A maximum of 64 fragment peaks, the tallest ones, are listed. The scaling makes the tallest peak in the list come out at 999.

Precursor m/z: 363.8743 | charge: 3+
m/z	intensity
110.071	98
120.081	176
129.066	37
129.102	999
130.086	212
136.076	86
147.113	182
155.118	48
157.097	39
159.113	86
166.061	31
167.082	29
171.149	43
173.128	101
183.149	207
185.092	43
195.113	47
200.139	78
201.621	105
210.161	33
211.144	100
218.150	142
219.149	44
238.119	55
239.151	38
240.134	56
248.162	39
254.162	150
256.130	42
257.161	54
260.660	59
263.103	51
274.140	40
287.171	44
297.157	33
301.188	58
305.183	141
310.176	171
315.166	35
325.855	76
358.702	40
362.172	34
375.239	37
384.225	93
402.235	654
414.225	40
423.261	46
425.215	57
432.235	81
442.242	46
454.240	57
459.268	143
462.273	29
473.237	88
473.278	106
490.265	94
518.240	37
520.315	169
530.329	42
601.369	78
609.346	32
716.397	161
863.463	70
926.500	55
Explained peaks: y1+ +K (147.113) | y2+ +Y (310.176) | y3+ +L (423.261) | y4+ +P (520.315) | y4++ (260.660) | b2+ +KQ (257.161) | b4+ +QG (442.242) | y1-H2O+ (129.102) | y1-NH3+ (130.086) | b2-H2O+ (239.151) | b2-NH3+ (240.134) | b2-H2O++ (120.081) | b4-NH3+ (425.215) | immonium Y (136.076)
First choice: KQQGQPLYK
Est. probability: 0.99
Mods: none
Chemical formula: C49H80N14O14
Monoisotopic mass: 1088.5978 Da
Share of listed intensity explained: 37%
Backbone bonds with an ion: 6 of 8
Protein: Actin-related protein 8 (ACTR8, Q9H981)
Organism: Homo sapiens
Order not fixed by the main ion series: K1-Q2, Q3-G4
Further peaks fit a co-eluting peptide: KVFDAKPSAK/3 at m/z 364.21, with y2+ (218.150) | y3+ (305.183) | b3+ (375.239) | y4+ (402.235) | b4+ (490.265) | y5+ (530.329) | y6+ (601.369) | y7+ (716.397) | y8+ (863.463)

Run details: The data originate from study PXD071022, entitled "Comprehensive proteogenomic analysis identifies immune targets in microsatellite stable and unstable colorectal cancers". In terms of species, the sample is from Homo sapiens. Recorded for this sample: material: primary tumor tissue (colon); clinical group: colorectal adenocarcinoma; extract: HLA class I peptides (W6/32 immunoprecipitation). Protease: none. The measurements were made on Orbitrap Ascend.